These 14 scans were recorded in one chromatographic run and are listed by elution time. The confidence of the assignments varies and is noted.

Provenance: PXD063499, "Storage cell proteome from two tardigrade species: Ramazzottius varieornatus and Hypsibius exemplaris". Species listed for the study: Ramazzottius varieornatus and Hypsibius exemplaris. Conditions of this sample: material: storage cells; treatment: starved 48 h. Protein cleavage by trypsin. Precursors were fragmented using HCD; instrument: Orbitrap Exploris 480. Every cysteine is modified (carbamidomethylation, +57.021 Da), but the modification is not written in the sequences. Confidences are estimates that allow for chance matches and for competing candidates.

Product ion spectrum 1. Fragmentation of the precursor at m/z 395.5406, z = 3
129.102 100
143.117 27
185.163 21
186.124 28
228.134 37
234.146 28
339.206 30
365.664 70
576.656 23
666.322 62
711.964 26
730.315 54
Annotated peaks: y2 +SK = 234.15, y6 = 730.32, y6^2 = 365.66, y1-H2O = 129.10, y6-CH4SO = 666.32, b3-NH3 = 339.21
Sequences that fit: {"KLNVPM[+15.9949]DHSK": "possible"}

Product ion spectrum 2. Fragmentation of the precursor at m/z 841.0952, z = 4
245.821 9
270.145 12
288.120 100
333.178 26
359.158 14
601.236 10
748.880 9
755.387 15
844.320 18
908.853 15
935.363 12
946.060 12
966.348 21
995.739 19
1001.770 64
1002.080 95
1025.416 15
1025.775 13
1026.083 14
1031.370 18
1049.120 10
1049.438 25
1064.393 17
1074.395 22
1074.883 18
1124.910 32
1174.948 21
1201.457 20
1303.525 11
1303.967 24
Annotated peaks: y3 +GEK = 333.18, y8 = 935.36, y9 +E = 1064.39, y10 +H = 1201.46, y10^2 = 601.24, y14^2 = 844.32, y15^2 +E = 908.85, y16^2 +D = 966.35, y18^2 +SE = 1074.40, y19^2 +T = 1124.91, y27^3 = 1025.42, y28^3 +A = 1049.12, b3 +SEA = 288.12, b4 +A = 359.16, int PAT = 270.15
Sequences that fit: {"SEAAPATKEEVTSEDEDDQQHEENEDDGEK": "probable"}
Modified residues: none
Share of listed intensity explained: 48%
Protein's organism: Ramazzottius varieornatus

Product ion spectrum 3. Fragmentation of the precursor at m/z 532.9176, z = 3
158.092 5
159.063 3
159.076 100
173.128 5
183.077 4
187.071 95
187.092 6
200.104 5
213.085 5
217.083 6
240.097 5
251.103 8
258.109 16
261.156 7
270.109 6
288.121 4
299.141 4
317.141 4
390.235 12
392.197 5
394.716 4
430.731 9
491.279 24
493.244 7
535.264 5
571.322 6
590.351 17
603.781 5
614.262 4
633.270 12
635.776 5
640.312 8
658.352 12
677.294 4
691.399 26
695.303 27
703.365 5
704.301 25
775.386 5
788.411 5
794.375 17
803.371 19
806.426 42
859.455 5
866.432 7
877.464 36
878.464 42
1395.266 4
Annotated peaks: y2 +NK = 261.16, y3 +M = 392.20, y4 +T = 493.24, y6 +SD = 695.30, y7 +V = 794.38, b5 = 633.27, b5^2 = 317.14, b6 +A = 704.30, b7 +V = 803.37, y6-H2O = 677.29
Sequences that fit: {"M[+15.9949]REAEAVVSDTMNK": "confident"}
Modified residues: oxidation on M1
Share of listed intensity explained: 18%
Protein's organism: Ramazzottius varieornatus
Further peaks fit a co-eluting peptide: DAADTVTGSVK/2 at m/z 532.27, with b2 = 187.07, b3 = 258.11, y4 = 390.24, y5 = 491.28, y6 = 590.35, y7 = 691.40, y8 = 806.43, y9 = 877.46

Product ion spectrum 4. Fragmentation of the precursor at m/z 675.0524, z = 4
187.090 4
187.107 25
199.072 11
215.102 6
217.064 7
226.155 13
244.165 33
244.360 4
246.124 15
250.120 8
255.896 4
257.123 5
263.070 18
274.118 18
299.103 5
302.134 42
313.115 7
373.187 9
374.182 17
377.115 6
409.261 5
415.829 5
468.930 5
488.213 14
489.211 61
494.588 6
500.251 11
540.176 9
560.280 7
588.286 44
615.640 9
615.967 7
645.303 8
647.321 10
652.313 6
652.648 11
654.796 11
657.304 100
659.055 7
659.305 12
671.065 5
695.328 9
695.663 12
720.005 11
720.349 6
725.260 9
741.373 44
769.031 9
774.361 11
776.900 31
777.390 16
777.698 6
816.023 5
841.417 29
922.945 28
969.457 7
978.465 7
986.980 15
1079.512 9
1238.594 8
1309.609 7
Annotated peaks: y2 +PK = 244.17, y8^2 = 500.25, y12^2 = 741.37, y12^3 = 494.59, y13^2 +A = 776.90, y14^2 +E = 841.42, y15^2 +Y = 922.95, y15^3 = 615.64, y16^2 +Q = 986.98, y18^2 +GQ = 1079.51, y18^3 = 720.01, y19^3 +Y = 774.36, b2 +M[+15.9949]D = 263.07, b3 +N = 377.12, b4 +Y = 540.18, b6 +GQ = 725.26, y2-H2O = 226.16, y10-H2O = 1238.59, y16-NH3^2 = 978.47, b2-CH4SO = 199.07, b3-CH4SO = 313.12, parent-CH4SO^4 = 659.06, parent-CH4SO^4 isotope = 659.31
Sequences that fit: {"M[+15.9949]DNYGQQYEAPKQEYRDSYAPK": "probable"}
Modified residues: oxidation on M1
Share of listed intensity explained: 39%
Protein's organism: Ramazzottius varieornatus

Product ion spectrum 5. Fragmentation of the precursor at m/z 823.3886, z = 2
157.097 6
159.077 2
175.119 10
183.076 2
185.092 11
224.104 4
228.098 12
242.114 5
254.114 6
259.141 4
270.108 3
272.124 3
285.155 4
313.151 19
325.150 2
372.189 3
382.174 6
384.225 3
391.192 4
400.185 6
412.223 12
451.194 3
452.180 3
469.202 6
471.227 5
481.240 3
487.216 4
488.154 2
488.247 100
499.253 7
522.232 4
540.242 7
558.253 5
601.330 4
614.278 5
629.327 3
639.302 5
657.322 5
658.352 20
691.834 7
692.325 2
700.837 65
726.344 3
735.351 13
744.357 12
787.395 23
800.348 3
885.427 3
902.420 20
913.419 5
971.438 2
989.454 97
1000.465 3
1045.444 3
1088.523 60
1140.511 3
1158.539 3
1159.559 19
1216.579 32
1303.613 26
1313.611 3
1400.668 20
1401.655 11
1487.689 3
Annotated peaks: y1 +R = 175.12, y3 +SE = 391.19, y4 +P = 488.25, y5 +I = 601.33, y6 +G = 658.35, y7 +E = 787.40, y8 +D = 902.42, y9 +S = 989.45, y10 +V = 1088.52, y11 +A = 1159.56, y12 +G = 1216.58, y13 +S = 1303.61, y14 +P = 1400.67, y14^2 = 700.84, y15 +S = 1487.69, b2 +AS = 159.08, b6 = 487.22, b7 +A = 558.25, b8 +V = 657.32, b9 +S = 744.36, b12 +DEG = 1045.44, b13 +I = 1158.54, y9-H2O = 971.44, y14-H2O^2 = 691.83, y14-NH3^2 = 692.33, y15-H2O^2 = 735.35, b3-H2O = 228.10, b4-H2O = 325.15, b6-H2O = 469.20, b7-H2O = 540.24, b9-H2O = 726.34, b13-H2O = 1140.51, a8 = 629.33, int SP-CO = 157.10, int SP = 185.09, int PSG-H2O = 224.10, int PSG = 242.11, int SSP-H2O = 254.11, int SSP = 272.12, int PSGA = 313.15, int PSGAVS = 499.25
Sequences that fit: {"ASSPSGAVSDEGIPSER": "confident"}
Modified residues: none
Share of listed intensity explained: 87%
Protein's organism: Ramazzottius varieornatus

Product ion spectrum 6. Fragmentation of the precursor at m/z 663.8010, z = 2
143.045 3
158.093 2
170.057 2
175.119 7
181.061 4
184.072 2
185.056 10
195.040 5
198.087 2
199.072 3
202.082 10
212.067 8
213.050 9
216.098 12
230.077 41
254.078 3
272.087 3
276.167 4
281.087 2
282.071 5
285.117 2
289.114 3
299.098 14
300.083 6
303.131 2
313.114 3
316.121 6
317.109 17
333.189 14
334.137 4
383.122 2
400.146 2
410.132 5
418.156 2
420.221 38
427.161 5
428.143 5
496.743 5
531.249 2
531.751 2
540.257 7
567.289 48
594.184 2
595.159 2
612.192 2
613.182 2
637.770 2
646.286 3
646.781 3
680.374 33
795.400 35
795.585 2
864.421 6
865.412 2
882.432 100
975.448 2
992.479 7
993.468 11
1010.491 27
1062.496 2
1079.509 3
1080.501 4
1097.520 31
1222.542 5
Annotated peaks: y1 +R = 175.12, y2 +T = 276.17, y3 +G = 333.19, y4 +S = 420.22, y5 +F = 567.29, y6 +L = 680.37, y7 +D = 795.40, y8 +S = 882.43, y9 +Q = 1010.49, y10 +S = 1097.52, b2 +DN = 230.08, b3 +S = 317.11, y1-NH3 = 158.09, y8-H2O = 864.42, y8-NH3 = 865.41, y9-H2O = 992.48, y9-NH3 = 993.47, y9-H2O^2 = 496.74, y10-H2O = 1079.51, y10-NH3 = 1080.50, y10-H2O^2 = 540.26, b2-H2O = 212.07, b2-NH3 = 213.05, b3-H2O = 299.10, b3-NH3 = 300.08, b4-H2O = 427.16, b4-NH3 = 428.14, a2 = 202.08, a3 = 289.11, int SQ-H2O = 198.09, int SQ = 216.10, int SQS-H2O = 285.12, int SQS = 303.13, int SQSD = 418.16
Sequences that fit: {"DNSQSDLFSGTR": "confident"}
Modified residues: none
Share of listed intensity explained: 85%
Protein's organism: Ramazzottius varieornatus

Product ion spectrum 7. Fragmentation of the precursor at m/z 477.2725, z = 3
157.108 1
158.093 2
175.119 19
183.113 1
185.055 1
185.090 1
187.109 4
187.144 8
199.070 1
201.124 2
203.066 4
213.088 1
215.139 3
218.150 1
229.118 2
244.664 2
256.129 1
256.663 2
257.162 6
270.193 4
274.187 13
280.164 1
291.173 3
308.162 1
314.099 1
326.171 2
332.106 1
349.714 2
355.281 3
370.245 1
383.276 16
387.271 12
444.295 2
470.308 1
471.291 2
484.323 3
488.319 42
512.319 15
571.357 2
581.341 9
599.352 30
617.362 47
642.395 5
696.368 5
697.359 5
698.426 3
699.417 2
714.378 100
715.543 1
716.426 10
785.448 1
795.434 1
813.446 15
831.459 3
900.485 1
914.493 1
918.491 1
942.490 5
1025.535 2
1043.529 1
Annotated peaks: y1 +R = 175.12, y2 +V = 274.19, y3 +L = 387.27, y4 +T = 488.32, y4^2 = 244.66, y5 +E = 617.36, y6 +V = 716.43, y7 +D = 831.46, y8 +S = 918.49, b2 +RL = 270.19, b3 +I = 383.28, b4 +E = 512.32, b4^2 = 256.66, b5 +S = 599.35, b6 +D = 714.38, b7 +V = 813.45, b8 +E = 942.49, b9 +T = 1043.53, y1-H2O = 157.11, y1-NH3 = 158.09, y2-NH3 = 257.16, y3-NH3 = 370.25, y4-H2O = 470.31, y4-NH3 = 471.29, y6-H2O = 698.43, y6-H2O^2 = 349.71, y8-H2O = 900.49, b5-H2O = 581.34, b5-H2O^2 = 291.17, b6-H2O = 696.37, b7-H2O = 795.43, b9-H2O = 1025.54, a3 = 355.28, a4 = 484.32, a5 = 571.36, a7 = 785.45, a8 = 914.49, int SD-H2O = 185.06, int TL-CO = 187.14, int VE-CO = 201.12, int SD = 203.07, int TL = 215.14, int VE = 229.12, int ESD-H2O = 314.10, int ESD = 332.11
Sequences that fit: {"RLIESDVETLVR": "confident"}
Modified residues: none
Share of listed intensity explained: 93%
Protein's organism: Ramazzottius varieornatus

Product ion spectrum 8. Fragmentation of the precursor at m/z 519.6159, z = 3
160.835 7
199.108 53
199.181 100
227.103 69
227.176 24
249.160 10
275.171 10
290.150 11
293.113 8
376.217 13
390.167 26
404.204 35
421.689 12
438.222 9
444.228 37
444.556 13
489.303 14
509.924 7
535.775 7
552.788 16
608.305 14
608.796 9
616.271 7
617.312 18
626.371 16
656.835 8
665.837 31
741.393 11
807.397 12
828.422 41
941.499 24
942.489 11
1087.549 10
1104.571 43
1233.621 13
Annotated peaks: y2 +QK = 275.17, y3 +T = 376.22, y4 +L = 489.30, y5 +H = 626.37, y6 +D = 741.39, y7 +S = 828.42, y8 +L = 941.50, y9 +Y = 1104.57, y9^2 = 552.79, y10 +E = 1233.62, y10^2 = 617.31, y11^2 +P = 665.84, y11^3 = 444.23, b2 +IL = 227.18, y9-NH3 = 1087.55, y10-H2O^2 = 608.31, y10-NH3^2 = 608.80, y11-H2O^2 = 656.84, a2 = 199.18, int PE-CO = 199.11, int PE = 227.10, int EY = 293.11, int PEY = 390.17
Sequences that fit: {"ILPEYLSDHLTQK": "confident"}
Modified residues: none
Share of listed intensity explained: 81%
Protein's organism: Ramazzottius varieornatus

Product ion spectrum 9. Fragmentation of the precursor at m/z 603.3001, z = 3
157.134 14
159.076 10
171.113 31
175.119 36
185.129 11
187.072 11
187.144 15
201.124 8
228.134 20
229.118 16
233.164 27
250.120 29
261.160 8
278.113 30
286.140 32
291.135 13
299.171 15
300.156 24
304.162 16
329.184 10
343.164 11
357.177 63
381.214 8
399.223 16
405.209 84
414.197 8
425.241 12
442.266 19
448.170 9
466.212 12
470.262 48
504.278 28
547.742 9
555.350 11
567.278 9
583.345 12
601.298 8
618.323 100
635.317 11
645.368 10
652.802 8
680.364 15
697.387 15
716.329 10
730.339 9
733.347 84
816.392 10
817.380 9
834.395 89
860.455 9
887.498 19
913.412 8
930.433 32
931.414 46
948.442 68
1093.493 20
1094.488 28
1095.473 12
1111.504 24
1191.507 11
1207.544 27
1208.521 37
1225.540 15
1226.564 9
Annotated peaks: y1 +R = 175.12, y2 +E = 304.16, y3 +T = 405.21, y4 +V = 504.28, y5 +N = 618.32, y6 +D = 733.35, y7 +T = 834.40, y8 +N = 948.44, y9 +Y = 1111.50, y10 +N = 1225.54, b2 +LG = 171.11, b4 +ID = 399.22, b5 +A = 470.26, b6 +I = 583.35, b7 +N = 697.39, b8 +Y = 860.46, y5-NH3 = 601.30, y6-NH3 = 716.33, y7-H2O = 816.39, y8-H2O = 930.43, y8-NH3 = 931.41, y8-NH3^2 = 466.21, y9-H2O = 1093.49, y9-NH3^2 = 547.74, y10-H2O = 1207.54, y10-NH3 = 1208.52, b4-H2O = 381.21, b7-NH3 = 680.36, a5 = 442.27, a6 = 555.35, int AI-CO = 157.13, int DA-CO = 159.08, int AI = 185.13, int DA = 187.07, int VT = 201.12, int IN = 228.13, int ID = 229.12, int NY-CO = 250.12, int NY = 278.11, int GID = 286.14, int AIN = 299.17, int IDA = 300.16, int GIDA = 357.18, int DAIN = 414.20
Sequences that fit: {"LGIDAINYNTDNVTER": "confident"}
Modified residues: none
Share of listed intensity explained: 83%
Protein's organism: Ramazzottius varieornatus

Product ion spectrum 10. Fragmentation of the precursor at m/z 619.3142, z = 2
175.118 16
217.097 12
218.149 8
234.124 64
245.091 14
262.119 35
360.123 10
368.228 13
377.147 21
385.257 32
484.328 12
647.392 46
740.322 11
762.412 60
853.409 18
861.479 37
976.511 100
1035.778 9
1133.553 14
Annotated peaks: y1 +R = 175.12, y3 +PL = 385.26, y4 +V = 484.33, y5 +Y = 647.39, y6 +D = 762.41, y7 +V = 861.48, y8 +D = 976.51, b2 +NF = 262.12, b3 +D = 377.15, y3-NH3 = 368.23, b2-NH3 = 245.09, b3-NH3 = 360.12, a2 = 234.12
Sequences that fit: {"NFDVDYVPLR": "confident"}
Modified residues: none
Share of listed intensity explained: 87%
Protein's organism: Ramazzottius varieornatus

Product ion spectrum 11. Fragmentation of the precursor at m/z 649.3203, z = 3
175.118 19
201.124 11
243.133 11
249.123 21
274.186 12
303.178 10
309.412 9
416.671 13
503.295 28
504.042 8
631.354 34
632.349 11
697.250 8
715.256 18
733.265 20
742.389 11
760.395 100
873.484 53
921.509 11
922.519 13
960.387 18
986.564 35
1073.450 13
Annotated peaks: y1 +R = 175.12, y2 +Q = 303.18, y4 +SI = 503.30, y5 +Q = 631.35, y6 +E = 760.40, y7 +I = 873.48, y8 +L = 986.56, b7 = 733.27, b9 +VQ = 960.39, y6-H2O = 742.39, b7-H2O = 715.26, int SI = 201.12, int IE = 243.13
Sequences that fit: {"ESGNSEEVQLIEQSIQR": "confident"}
Modified residues: none
Share of listed intensity explained: 75%
Protein's organism: Ramazzottius varieornatus

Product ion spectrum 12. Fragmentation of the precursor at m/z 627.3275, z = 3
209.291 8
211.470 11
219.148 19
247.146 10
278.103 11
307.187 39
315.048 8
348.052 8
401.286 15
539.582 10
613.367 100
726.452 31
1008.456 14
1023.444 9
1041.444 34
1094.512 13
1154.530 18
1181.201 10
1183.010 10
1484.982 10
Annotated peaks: y3 +LIR = 401.29, y5 +PD = 613.37, y5^2 = 307.19, y6 +I = 726.45, b9 = 1041.44, b10 +I = 1154.53, b9-H2O = 1023.44
Sequences that fit: {"[+42.0106]-AEQSFHQNGIIPDLIR": "probable"}
Modified residues: acetylation on the N-terminus
Share of listed intensity explained: 63%
Protein's organism: Ramazzottius varieornatus

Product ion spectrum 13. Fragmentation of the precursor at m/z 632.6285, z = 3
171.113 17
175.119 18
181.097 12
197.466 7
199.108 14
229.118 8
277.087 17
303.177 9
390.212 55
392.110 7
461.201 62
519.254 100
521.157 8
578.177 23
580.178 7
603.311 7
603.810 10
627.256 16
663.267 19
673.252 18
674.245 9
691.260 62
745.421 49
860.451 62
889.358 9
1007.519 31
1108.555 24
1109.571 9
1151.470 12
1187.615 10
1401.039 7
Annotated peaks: y1 +R = 175.12, y2 +Q = 303.18, y3 +S = 390.21, y4 +E = 519.25, y6 +LL = 745.42, y7 +D = 860.45, y8 +F = 1007.52, y9 +T = 1108.56, y10^2 +P = 603.31, b2 +M[+15.9949]E = 277.09, b3 +D = 392.11, b4 +E = 521.16, b5 +G = 578.18, b6 +L = 691.26, b8 +PT = 889.36, b10 +FD = 1151.47, y10-H2O = 1187.62, b6-H2O = 673.25, a6 = 663.27, int GL = 171.11, int PT-H2O = 181.10, int PT = 199.11, int DL = 229.12, int PTFD = 461.20, y10^2 isotope = 603.81
Sequences that fit: {"M[+15.9949]EDEGLPTFDLLESQR": "confident"}
Modified residues: oxidation on M1
Share of listed intensity explained: 92%
Protein's organism: Ramazzottius varieornatus

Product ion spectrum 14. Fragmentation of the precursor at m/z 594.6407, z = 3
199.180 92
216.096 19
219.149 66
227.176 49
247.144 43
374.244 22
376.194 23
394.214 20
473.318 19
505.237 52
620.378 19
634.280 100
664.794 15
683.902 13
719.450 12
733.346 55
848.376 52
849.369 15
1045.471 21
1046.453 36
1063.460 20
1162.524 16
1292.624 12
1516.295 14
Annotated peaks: y3 +NSR = 376.19, y4 +E = 505.24, y5 +E = 634.28, y6 +V = 733.35, y7 +D = 848.38, y9 +NT = 1063.46, y10 +V = 1162.52, b2 +LL = 227.18, b3 +F = 374.24, b4 +V = 473.32, b5 +F = 620.38, b6 +V = 719.45, y9-NH3 = 1046.45, a2 = 199.18, int NT = 216.10, int FV-CO = 219.15, int FV = 247.14, int FVF = 394.21
Sequences that fit: {"LLFVFVNTDVEENSR": "confident"}
Modified residues: none
Share of listed intensity explained: 89%